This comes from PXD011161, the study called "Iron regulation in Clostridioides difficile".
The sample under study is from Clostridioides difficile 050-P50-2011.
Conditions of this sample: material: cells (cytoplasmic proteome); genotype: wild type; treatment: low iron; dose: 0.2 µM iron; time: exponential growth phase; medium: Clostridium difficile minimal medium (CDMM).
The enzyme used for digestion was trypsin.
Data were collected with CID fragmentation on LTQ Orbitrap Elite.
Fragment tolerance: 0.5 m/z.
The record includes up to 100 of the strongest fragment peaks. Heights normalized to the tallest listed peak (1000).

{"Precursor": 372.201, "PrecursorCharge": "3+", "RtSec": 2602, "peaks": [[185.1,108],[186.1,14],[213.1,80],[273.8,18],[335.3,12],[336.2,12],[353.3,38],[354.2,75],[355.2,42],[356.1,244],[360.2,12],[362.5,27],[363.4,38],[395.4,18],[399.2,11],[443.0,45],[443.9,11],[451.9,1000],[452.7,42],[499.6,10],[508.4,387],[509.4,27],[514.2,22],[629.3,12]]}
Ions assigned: 451.9 is y7^2, 508.4 is y8^2, 213.1 is b2, 185.1 is a2
ID: VLLNEFDHK (very strong, 99%)
Formula: C51H79N13O15 | Monoisotopic mass: 1113.5819 Da | Explained intensity: 68% | Bonds covered: 2 of 8 | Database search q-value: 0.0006 | Order taken from the database: L3-K9